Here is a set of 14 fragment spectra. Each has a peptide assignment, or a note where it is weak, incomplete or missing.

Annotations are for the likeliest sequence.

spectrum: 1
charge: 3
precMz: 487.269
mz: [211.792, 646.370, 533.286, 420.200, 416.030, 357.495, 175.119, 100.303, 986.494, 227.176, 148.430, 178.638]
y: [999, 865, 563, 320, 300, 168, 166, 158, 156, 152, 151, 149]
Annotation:
* 175.119 = y1 +R
* 420.200 = y3 +NM
* 533.286 = y4 +L
* 646.370 = y5 +I
* 227.176 = II internal
Proposed sequence: ISGDLQSIILNMR (prob. 90%)
Theoretical neutral mass: 1458.7864 Da; Bond coverage: 4 of 12; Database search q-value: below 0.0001; Organism: Bacillus subtilis

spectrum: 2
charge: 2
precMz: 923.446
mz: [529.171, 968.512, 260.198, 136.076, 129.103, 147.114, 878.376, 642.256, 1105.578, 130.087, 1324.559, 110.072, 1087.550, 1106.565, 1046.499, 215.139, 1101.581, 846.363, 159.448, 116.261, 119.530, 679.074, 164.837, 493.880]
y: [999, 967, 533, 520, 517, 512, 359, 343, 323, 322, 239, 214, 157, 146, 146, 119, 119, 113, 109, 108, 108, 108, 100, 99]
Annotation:
* 147.114 = y1 +K
* 260.198 = y2 +L
* 968.512 = y8
* 1105.578 = y9 +H
* 529.171 = b5
* 642.256 = b6 +L
* 878.376 = b8 +VH
* 1324.559 = b12
* 129.103 = y1-H2O
* 130.087 = y1-NH3
* 1087.550 = y9-H2O
* 110.072 = imm H
* 136.076 = imm Y
Proposed sequence: [Gln->pyro-Glu]-QMDNGLVHPAYDYVLK (prob. 90%)
Theoretical neutral mass: 1844.8767 Da; Bond coverage: 7 of 15; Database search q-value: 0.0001; Organism: Bacillus subtilis

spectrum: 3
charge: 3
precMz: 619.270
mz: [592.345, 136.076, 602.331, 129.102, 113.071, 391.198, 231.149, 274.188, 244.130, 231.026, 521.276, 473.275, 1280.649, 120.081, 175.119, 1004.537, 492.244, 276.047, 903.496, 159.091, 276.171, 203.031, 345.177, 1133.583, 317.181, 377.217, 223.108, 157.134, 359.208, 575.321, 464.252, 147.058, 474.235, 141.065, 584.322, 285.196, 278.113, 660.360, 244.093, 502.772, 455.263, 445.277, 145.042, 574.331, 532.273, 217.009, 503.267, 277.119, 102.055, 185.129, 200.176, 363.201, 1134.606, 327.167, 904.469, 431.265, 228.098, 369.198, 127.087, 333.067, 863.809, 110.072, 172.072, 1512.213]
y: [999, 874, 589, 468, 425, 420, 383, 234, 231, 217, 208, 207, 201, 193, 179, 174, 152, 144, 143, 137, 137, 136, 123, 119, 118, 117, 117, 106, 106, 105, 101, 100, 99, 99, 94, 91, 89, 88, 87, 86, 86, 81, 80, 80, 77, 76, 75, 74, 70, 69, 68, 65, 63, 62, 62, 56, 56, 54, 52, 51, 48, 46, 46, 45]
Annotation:
* 175.119 = y1 +R
* 391.198 = y3 +ES
* 345.177 = y6++ +ALN
* 102.055 = a1
* 159.091 = imm W
Proposed sequence: EMSQWM[Oxidation]DTAAALNESR (prob. 45%) or EM[Oxidation]SQWMDTAAALNESR (prob. 15%)

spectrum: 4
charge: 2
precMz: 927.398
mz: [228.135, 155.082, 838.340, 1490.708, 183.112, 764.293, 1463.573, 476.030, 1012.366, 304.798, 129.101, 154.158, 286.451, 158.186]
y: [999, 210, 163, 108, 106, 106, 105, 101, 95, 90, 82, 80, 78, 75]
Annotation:
* 838.340 = y7
* 764.293 = y13++
* 228.135 = b2 +LN
* 129.101 = y1-H2O
* 155.082 = PG internal
Proposed sequence: LNVPGMTEC[+71.0371]PSC[+71.0371]GEM[+15.9949]K (prob. 60%)

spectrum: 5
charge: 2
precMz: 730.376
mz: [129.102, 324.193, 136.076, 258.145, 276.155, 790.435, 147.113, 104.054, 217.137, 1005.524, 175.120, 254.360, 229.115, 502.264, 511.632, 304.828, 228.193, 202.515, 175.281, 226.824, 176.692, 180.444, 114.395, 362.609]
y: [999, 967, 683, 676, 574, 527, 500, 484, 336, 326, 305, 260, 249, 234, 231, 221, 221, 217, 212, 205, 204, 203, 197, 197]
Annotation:
* 147.113 = y1 +K
* 276.155 = y2 +E
* 790.435 = y7
* 1005.524 = y9 +SQ
* 324.193 = b3 +[Gln->pyro-Glu]-QVL
* 129.102 = y1-H2O
* 258.145 = y2-H2O
* 104.054 = imm M
Proposed sequence: [Gln->pyro-Glu]-QVLMSQSALKDEK (prob. 90%)
Theoretical neutral mass: 1458.7388 Da; Bond coverage: 5 of 12; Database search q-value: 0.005; Organism: Bacillus subtilis

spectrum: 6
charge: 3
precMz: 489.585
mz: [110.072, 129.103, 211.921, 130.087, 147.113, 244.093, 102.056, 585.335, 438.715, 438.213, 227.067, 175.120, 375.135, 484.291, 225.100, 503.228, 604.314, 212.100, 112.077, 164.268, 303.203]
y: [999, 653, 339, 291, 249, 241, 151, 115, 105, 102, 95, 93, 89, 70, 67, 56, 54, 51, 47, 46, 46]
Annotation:
* 147.113 = y1 +K
* 484.291 = y4 +ISH
* 585.335 = y5 +T
* 503.228 = b4
* 129.103 = y1-H2O
* 130.087 = y1-NH3
* 225.100 = SH internal
* 244.093 = DQ internal
* 375.135 = DQM internal
* 102.056 = imm E
* 110.072 = imm H
Proposed sequence: KDQMIEHTISHK (prob. 90%)
Theoretical neutral mass: 1465.7347 Da; Bond coverage: 4 of 11; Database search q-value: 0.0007; Organism: Bacillus subtilis

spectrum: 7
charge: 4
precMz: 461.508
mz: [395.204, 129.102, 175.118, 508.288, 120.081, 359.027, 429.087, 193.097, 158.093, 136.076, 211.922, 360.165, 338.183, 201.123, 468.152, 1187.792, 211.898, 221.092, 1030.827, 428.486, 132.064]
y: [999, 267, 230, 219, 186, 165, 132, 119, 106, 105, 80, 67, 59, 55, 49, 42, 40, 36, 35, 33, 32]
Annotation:
* 175.118 = y1 +R
* 338.183 = y2 +Y
* 395.204 = y3 +G
* 508.288 = y4 +I
* 158.093 = y1-NH3
* 193.097 = GY-CO internal
* 221.092 = GY internal
* 120.081 = imm F
* 136.076 = imm Y
Proposed sequence: KTFNKDFLIDLIGYR (prob. 90%)
Theoretical neutral mass: 1842.0040 Da; Bond coverage: 4 of 14; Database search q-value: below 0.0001; Organism: Bacillus subtilis

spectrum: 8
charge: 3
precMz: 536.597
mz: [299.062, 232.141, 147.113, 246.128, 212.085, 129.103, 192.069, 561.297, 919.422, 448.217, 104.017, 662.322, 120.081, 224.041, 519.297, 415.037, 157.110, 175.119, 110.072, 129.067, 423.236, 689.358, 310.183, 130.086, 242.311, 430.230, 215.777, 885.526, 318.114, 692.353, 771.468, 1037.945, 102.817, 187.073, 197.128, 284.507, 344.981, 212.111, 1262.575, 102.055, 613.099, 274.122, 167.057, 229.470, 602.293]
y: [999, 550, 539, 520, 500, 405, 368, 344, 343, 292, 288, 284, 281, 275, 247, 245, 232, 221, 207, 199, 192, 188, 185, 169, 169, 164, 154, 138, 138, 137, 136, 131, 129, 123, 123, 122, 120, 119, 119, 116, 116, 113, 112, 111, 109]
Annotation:
* 175.119 = y1 +R
* 232.141 = y2 +G
* 448.217 = y4 +TD
* 561.297 = y5 +I
* 689.358 = y6 +Q
* 602.293 = y11++
* 662.322 = b5
* 919.422 = b8 +AGE
* 157.110 = y1-H2O
* 102.055 = imm E
* 120.081 = imm F
Proposed sequence: RTFQEAGEQITDGR (prob. 99%)
Theoretical neutral mass: 1606.7699 Da; Bond coverage: 7 of 13; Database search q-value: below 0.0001; Organism: Bacillus subtilis

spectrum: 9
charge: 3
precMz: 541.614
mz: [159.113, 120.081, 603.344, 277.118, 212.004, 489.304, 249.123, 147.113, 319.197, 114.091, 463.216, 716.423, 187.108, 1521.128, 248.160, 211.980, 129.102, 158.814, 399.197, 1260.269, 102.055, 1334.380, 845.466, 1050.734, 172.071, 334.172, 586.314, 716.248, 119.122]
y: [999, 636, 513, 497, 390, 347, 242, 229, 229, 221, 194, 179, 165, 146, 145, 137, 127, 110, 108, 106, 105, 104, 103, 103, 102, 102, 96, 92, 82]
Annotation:
* 147.113 = y1 +K
* 248.160 = y2 +T
* 319.197 = y3 +A
* 489.304 = y5 +GL
* 603.344 = y6 +N
* 716.423 = y7 +I
* 845.466 = y8 +E
* 187.108 = b2 +SV
* 334.172 = b3 +F
* 463.216 = b4 +E
* 129.102 = y1-H2O
* 586.314 = y6-NH3
* 159.113 = a2
* 172.071 = NG internal
* 249.123 = FE-CO internal
* 277.118 = FE internal
* 102.055 = imm E
* 120.081 = imm F
Proposed sequence: SVFEISDEINGLATK (prob. 99%)
Theoretical neutral mass: 1621.8199 Da; Bond coverage: 10 of 14; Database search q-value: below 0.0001; Organism: Bacillus subtilis

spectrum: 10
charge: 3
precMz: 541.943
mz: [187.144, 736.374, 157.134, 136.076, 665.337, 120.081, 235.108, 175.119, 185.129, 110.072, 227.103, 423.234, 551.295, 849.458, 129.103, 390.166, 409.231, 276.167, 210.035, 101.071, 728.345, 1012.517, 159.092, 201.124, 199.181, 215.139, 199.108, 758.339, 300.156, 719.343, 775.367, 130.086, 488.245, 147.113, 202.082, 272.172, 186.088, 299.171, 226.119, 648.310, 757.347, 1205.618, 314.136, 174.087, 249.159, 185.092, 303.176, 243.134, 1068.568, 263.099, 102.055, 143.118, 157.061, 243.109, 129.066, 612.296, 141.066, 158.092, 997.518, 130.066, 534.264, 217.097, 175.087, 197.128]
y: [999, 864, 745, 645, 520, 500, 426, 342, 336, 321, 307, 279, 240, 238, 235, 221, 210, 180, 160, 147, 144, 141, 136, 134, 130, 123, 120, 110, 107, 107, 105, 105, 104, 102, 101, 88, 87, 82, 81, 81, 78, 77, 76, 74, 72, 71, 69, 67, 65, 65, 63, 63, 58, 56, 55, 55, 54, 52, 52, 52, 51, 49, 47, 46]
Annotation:
* 175.119 = y1 +R
* 276.167 = y2 +T
* 423.234 = y3 +F
* 551.295 = y4 +Q
* 665.337 = y5 +N
* 736.374 = y6 +A
* 849.458 = y7 +I
* 1012.517 = y8 +Y
* 185.129 = b2 +AL
* 299.171 = b3 +N
* 612.296 = b6 +SPE
* 775.367 = b7 +Y
* 158.092 = y1-NH3
* 534.264 = y4-NH3
* 648.310 = y5-NH3
* 719.343 = y6-NH3
* 757.347 = b7-H2O
* 758.339 = b7-NH3
* 157.134 = a2
* 174.087 = NS-CO internal
* 185.092 = SP internal
* 186.088 = AN internal
* 199.108 = PE-CO internal
* 202.082 = NS internal
* 227.103 = PE internal
* 243.109 = NQ internal
* 314.136 = SPE internal
* 390.166 = PEY internal
* 101.071 = imm Q
* 102.055 = imm E
* 120.081 = imm F
* 136.076 = imm Y
Proposed sequence: ALNSPEYIANQFTR (prob. 99%)
Theoretical neutral mass: 1622.8053 Da; Bond coverage: 10 of 13; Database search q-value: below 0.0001; Organism: Bacillus subtilis

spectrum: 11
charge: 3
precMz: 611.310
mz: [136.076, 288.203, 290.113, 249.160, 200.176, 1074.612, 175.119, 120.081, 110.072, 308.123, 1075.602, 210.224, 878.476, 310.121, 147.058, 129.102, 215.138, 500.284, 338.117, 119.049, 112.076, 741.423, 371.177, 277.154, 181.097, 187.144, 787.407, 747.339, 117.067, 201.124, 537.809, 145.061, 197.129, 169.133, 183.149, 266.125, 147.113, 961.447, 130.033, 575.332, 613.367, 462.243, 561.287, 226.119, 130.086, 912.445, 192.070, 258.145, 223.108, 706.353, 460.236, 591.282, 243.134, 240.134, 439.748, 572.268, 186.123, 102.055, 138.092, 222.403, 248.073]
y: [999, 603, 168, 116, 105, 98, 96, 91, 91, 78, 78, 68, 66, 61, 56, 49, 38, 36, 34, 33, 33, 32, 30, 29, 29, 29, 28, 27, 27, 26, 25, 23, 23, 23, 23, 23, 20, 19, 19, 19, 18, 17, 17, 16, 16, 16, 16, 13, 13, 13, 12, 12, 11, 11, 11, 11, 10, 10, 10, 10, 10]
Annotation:
* 175.119 = y1 +R
* 288.203 = y2 +I
* 500.284 = y4 +PD
* 613.367 = y5 +L
* 741.423 = y6 +Q
* 878.476 = y7 +H
* 439.748 = y7++
* 1074.612 = y9 +PV
* 537.809 = y9++
* 706.353 = y11++ +YC[+71.0371]
* 145.061 = b2 +GS
* 308.123 = b3 +Y
* 290.113 = b3-H2O
* 117.067 = a2
* 169.133 = PV-CO internal
* 197.129 = PV internal
* 249.160 = YI-CO internal
* 266.125 = HQ internal
* 277.154 = YI internal
* 310.121 = YC[+71.0371]-CO internal
* 338.117 = YC[+71.0371] internal
* 371.177 = C[+71.0371]PV internal
* 462.243 = PVHQ internal
* 575.332 = PVHQL internal
* 110.072 = imm H
* 136.076 = imm Y
Proposed sequence: GSYIYC[+71.0371]PVHQLPDIR (prob. 90%)
Organism: Bacillus subtilis

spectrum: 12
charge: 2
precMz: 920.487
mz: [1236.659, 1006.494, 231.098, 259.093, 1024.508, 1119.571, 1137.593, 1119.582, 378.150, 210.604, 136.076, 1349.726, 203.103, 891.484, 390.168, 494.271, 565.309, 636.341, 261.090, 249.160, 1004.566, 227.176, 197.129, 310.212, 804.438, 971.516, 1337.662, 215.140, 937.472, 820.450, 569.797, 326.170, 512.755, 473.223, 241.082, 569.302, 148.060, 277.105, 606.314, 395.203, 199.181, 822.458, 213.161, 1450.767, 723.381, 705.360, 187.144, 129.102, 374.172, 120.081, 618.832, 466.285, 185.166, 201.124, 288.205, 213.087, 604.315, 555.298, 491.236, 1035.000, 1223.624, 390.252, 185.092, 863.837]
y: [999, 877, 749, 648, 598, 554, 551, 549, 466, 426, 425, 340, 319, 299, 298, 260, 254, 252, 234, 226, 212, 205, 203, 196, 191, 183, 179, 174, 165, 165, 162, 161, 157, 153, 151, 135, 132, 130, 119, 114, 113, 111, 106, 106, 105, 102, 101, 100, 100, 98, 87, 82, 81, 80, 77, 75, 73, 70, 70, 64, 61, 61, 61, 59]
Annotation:
* 148.060 = y1 +E
* 277.105 = y2 +E
* 378.150 = y3 +T
* 491.236 = y4 +L
* 604.315 = y5 +I
* 395.203 = b4
* 494.271 = b5 +V
* 565.309 = b6 +A
* 636.341 = b7 +A
* 723.381 = b8 +S
* 822.458 = b9 +V
* 937.472 = b10 +D
* 1024.508 = b11 +S
* 512.755 = b11++
* 1137.593 = b12 +L
* 569.302 = b12++
* 1236.659 = b13 +V
* 618.832 = b13++
* 1349.726 = b14 +I
* 259.093 = y2-H2O
* 473.223 = y4-H2O
* 705.360 = b8-H2O
* 804.438 = b9-H2O
* 1006.494 = b11-H2O
* 1119.582 = b12-H2O
* 185.166 = LV-CO internal
* 187.144 = LT-CO internal
* 197.129 = LT-H2O internal
* 199.181 = IL-CO internal
* 201.124 = SL internal
* 203.103 = TE-CO internal
* 213.087 = TE-H2O internal
* 213.161 = LV internal
* 215.140 = LT internal
* 227.176 = IL internal
* 231.098 = TE internal
Proposed sequence: AVSHVAASVDSLVILTEE (prob. 99%)
Theoretical neutral mass: 1838.9626 Da; Bond coverage: 14 of 17; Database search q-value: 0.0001; Organism: Bacillus subtilis

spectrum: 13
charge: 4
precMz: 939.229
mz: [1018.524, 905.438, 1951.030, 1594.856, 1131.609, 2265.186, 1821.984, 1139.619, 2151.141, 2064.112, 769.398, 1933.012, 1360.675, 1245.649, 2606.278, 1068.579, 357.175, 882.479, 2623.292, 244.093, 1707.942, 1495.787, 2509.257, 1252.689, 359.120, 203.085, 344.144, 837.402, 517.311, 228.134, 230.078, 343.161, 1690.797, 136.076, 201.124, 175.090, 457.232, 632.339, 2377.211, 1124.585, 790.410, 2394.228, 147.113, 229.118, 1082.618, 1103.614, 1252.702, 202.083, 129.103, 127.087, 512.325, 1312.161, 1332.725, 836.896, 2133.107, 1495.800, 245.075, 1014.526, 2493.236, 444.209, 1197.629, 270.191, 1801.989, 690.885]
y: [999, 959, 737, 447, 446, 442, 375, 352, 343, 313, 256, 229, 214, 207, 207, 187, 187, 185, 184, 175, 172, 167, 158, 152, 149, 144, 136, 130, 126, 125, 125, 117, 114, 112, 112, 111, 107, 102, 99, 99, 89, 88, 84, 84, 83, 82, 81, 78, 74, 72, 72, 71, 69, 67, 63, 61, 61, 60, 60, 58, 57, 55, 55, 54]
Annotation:
* 147.113 = y1 +K
* 517.311 = y4 +NQK
* 632.339 = y5 +D
* 769.398 = y6 +H
* 882.479 = y7 +I
* 1068.579 = y9 +SV
* 1139.619 = y10 +A
* 1252.702 = y11 +I
* 690.885 = y12++ +Q
* 1495.787 = y13 +D
* 1594.856 = y14 +V
* 1707.942 = y15 +I
* 1821.984 = y16 +N
* 1951.030 = y17 +E
* 2064.112 = y18 +I
* 2151.141 = y19 +S
* 2265.186 = y20 +N
* 2394.228 = y21 +E
* 1197.629 = y21++
* 2509.257 = y22 +D
* 2623.292 = y23 +N
* 1312.161 = y23++
* 270.191 = b2 +LR
* 512.325 = b4 +IE
* 790.410 = b6 +DY
* 905.438 = b7 +D
* 1018.524 = b8 +L
* 1131.609 = b9 +L
* 1245.649 = b10 +N
* 1360.675 = b11 +D
* 1690.797 = b14 +ENS
* 129.103 = y1-H2O
* 1933.012 = y17-H2O
* 1124.585 = y20-NH3++
* 2377.211 = y21-NH3
* 2606.278 = y23-NH3
* 127.087 = b2-NH3++
* 836.896 = b14-H2O++
* 1103.614 = a9
* 201.124 = SI internal
* 202.083 = NS internal
* 228.134 = LN internal
* 229.118 = DL internal
* 230.078 = ND internal
* 244.093 = EN internal
* 245.075 = ED internal
* 343.161 = LND internal
* 357.175 = IEN internal
* 359.120 = NDE internal
* 444.209 = ENSI internal
* 136.076 = imm Y
* 837.402 = b14-H2O++ M+1
Proposed sequence: LRIEDYDLLNDENSIENIVDQIASVIHDNQKK (prob. 99%)
Theoretical neutral mass: 3752.8857 Da; Bond coverage: 25 of 31; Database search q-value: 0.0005; Organism: Bacillus subtilis

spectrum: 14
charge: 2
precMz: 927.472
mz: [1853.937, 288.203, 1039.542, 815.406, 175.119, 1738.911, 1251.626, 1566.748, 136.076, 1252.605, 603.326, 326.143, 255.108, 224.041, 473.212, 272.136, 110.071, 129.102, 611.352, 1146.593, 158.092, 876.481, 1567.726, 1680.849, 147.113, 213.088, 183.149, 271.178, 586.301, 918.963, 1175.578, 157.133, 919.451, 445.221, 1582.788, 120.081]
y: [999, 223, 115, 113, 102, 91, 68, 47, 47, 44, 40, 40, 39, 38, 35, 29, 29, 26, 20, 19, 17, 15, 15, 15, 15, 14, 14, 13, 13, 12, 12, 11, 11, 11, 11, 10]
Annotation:
* 175.119 = y1 +R
* 288.203 = y2 +I
* 876.481 = y8
* 1039.542 = y9 +Y
* 1251.626 = y11 +PD
* 1738.911 = y15
* 272.136 = b2 +DR
* 603.326 = b5 +AFL
* 815.406 = b7 +PD
* 1566.748 = b14
* 158.092 = y1-NH3
* 271.178 = y2-NH3
* 255.108 = b2-NH3
* 326.143 = b3-NH3
* 473.212 = b4-NH3
* 586.301 = b5-NH3
* 918.963 = prec-NH3++
* 1853.937 = prec
* 213.088 = PD internal
* 120.081 = imm F
* 136.076 = imm Y
Proposed sequence: DRAFLPDYSSITAEIR (prob. 90%)
Theoretical neutral mass: 1852.9319 Da; Bond coverage: 7 of 15; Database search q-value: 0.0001; Organism: Bacillus subtilis

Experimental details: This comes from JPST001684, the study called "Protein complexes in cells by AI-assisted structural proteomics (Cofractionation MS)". The biological material was derived from Bacillus subtilis subsp. subtilis str. 168. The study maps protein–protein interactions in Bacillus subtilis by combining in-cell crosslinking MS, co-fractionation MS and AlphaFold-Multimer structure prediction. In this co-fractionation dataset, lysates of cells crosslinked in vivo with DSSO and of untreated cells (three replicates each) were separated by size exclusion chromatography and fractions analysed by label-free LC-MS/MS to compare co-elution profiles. The digest was prepared with trypsin. Spectra were acquired on Q Exactive.